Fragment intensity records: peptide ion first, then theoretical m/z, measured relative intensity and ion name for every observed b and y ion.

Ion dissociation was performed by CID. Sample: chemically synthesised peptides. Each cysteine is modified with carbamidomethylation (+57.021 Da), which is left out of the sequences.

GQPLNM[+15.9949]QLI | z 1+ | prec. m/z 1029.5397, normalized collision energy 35
mz:373.245 ab:1 (y3)
mz:396.224 ab:1 (b4)
mz:510.267 ab:1 (b5)
mz:520.280 ab:2 (y4)
mz:634.323 ab:4 (y5)
mz:657.302 ab:4 (b6)
mz:747.407 ab:1 (y6)
mz:785.361 ab:5 (b7)
mz:844.460 ab:100 (y7)
mz:898.445 ab:29 (b8)
mz:972.518 ab:1 (y8)

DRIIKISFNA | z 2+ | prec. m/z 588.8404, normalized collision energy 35
mz:204.098 ab:6 (y2)
mz:272.135 ab:4 (b2)
mz:340.192 ab:1 (y6(2+))
mz:351.166 ab:4 (y3)
mz:370.245 ab:2 (b6(2+))
mz:385.219 ab:4 (b3)
mz:396.734 ab:1 (y7(2+))
mz:413.761 ab:4 (b7(2+))
mz:438.198 ab:5 (y4)
mz:453.276 ab:1 (y8(2+))
mz:487.295 ab:8 (b8(2+))
mz:498.303 ab:40 (b4)
mz:531.327 ab:100 (y9(2+))
mz:544.317 ab:9 (b9(2+))
mz:551.282 ab:3 (y5)
mz:626.398 ab:19 (b5)
mz:679.377 ab:8 (y6)
mz:739.482 ab:28 (b6)
mz:792.461 ab:3 (y7)
mz:826.515 ab:7 (b7)
mz:905.545 ab:5 (y8)
mz:973.583 ab:10 (b8)
mz:1061.647 ab:1 (y9)
mz:1087.626 ab:1 (b9)

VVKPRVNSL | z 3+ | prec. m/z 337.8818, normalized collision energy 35
mz:132.102 ab:5 (y1)
mz:164.123 ab:1 (b3(2+))
mz:199.144 ab:7 (b2)
mz:212.650 ab:1 (b4(2+))
mz:219.134 ab:3 (y2)
mz:290.700 ab:1 (b5(2+))
mz:340.234 ab:1 (b6(2+))
mz:343.203 ab:1 (y6(2+))
mz:397.256 ab:9 (b7(2+))
mz:407.251 ab:22 (y7(2+))
mz:424.292 ab:1 (b4)
mz:432.245 ab:10 (y4)
mz:440.772 ab:100 (b8(2+))
mz:456.785 ab:13 (y8(2+))
mz:580.393 ab:1 (b5)
mz:588.346 ab:1 (y5)
mz:679.461 ab:1 (b6)
mz:685.399 ab:1 (y6)

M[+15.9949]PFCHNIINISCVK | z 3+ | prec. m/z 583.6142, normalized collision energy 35
mz:245.095 ab:4 (b2)
mz:246.181 ab:1 (y2)
mz:247.126 ab:1 (y4(2+))
mz:303.668 ab:1 (y5(2+))
mz:345.130 ab:2 (b5(2+))
mz:360.689 ab:3 (y6(2+))
mz:392.164 ab:2 (b3)
mz:402.152 ab:37 (b6(2+))
mz:406.212 ab:4 (y3)
mz:417.231 ab:7 (y7(2+))
mz:458.694 ab:95 (b7(2+))
mz:473.773 ab:1 (y8(2+))
mz:493.244 ab:36 (y4)
mz:515.236 ab:45 (b8(2+))
mz:530.795 ab:3 (y9(2+))
mz:552.195 ab:3 (b4)
mz:572.257 ab:28 (b9(2+))
mz:599.324 ab:3 (y10(2+))
mz:606.328 ab:19 (y5)
mz:628.799 ab:12 (b10(2+))
mz:672.315 ab:5 (b11(2+))
mz:679.339 ab:8 (y11(2+))
mz:689.253 ab:5 (b5)
mz:720.371 ab:100 (y6)
mz:752.331 ab:1 (b12(2+))
mz:752.874 ab:21 (y12(2+))
mz:801.400 ab:16 (y13(2+))
mz:801.865 ab:16 (b13(2+))
mz:803.296 ab:6 (b6)
mz:833.455 ab:52 (y7)
mz:916.380 ab:10 (b7)
mz:946.539 ab:4 (y8)
mz:1029.464 ab:4 (b8)
mz:1060.582 ab:1 (y9)
mz:1143.507 ab:1 (b9)
mz:1197.641 ab:1 (y10)
mz:1256.591 ab:1 (b10)
mz:1504.740 ab:1 (y12)

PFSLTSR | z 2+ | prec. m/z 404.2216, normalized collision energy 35
mz:175.119 ab:1 (y1)
mz:238.645 ab:1 (y4(2+))
mz:245.128 ab:25 (b2)
mz:262.151 ab:2 (y2)
mz:282.161 ab:1 (y5(2+))
mz:332.160 ab:6 (b3)
mz:355.695 ab:1 (y6(2+))
mz:363.199 ab:9 (y3)
mz:445.245 ab:2 (b4)
mz:476.283 ab:9 (y4)
mz:546.292 ab:2 (b5)
mz:563.315 ab:100 (y5)
mz:633.324 ab:1 (b6)
mz:710.383 ab:19 (y6)